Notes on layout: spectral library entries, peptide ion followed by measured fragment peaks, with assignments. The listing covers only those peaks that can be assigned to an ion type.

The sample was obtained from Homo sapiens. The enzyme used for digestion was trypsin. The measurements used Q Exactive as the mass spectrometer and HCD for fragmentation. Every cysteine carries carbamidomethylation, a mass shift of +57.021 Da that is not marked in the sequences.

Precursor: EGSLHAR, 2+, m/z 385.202
* 640.351 -> 231 y6
* 583.329 -> 245 y5
* 496.298 -> 207 y4
* 383.214 -> 1000 y3
* 376.195 -> 759 p-18^2
* 320.680 -> 215 y6^2
* 274.103 -> 68 b3
* 248.652 -> 128 y4^2
* 246.156 -> 783 y2
* 209.103 -> 63 int HA
* 175.119 -> 728 y1
* 159.075 -> 64 a2
* 110.071 -> 500 H immonium
* 102.055 -> 61 a1
Estimated confidence: 0.99

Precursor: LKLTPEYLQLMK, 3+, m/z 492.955
* 924.478 -> 77 y7
* 906.473 -> 90 y7-18
* 845.477 -> 138 b7
* 827.465 -> 61 b7-18
* 795.442 -> 413 y6
* 682.414 -> 184 b6
* 664.403 -> 90 b6-18
* 632.379 -> 427 y5
* 519.296 -> 323 y4
* 518.297 -> 48 int YLQL
* 511.272 -> 89 y8^2
* 502.267 -> 285 y4-17
* 501.284 -> 111 y4-18
* 456.317 -> 155 b4
* 405.214 -> 129 int YLQ
* 391.237 -> 254 y3
* 390.165 -> 91 int PEY
* 373.190 -> 60 int QLM
* 355.270 -> 40 b3
* 355.234 -> 127 int LQL
* 343.233 -> 84 int KLT
* 337.259 -> 48 b3-18
* 316.693 -> 56 y5^2
* 278.153 -> 250 y2
* 277.188 -> 50 b5^2
* 277.154 -> 42 int YL
* 249.159 -> 110 int YL-28
* 242.186 -> 99 b2
* 242.150 -> 209 int LQ
* 227.102 -> 208 int PE
* 215.139 -> 53 int LT
* 214.155 -> 46 int LQ-28
* 199.108 -> 92 int TP
* 187.144 -> 55 int LT-28
* 147.113 -> 310 y1
* 136.076 -> 1000 Y immonium
* 130.086 -> 198 y1-17
* 129.102 -> 503 y1-18
* 104.053 -> 61 M immonium
* 102.055 -> 96 E immonium
* 101.071 -> 95 Q immonium
Estimated confidence: 0.99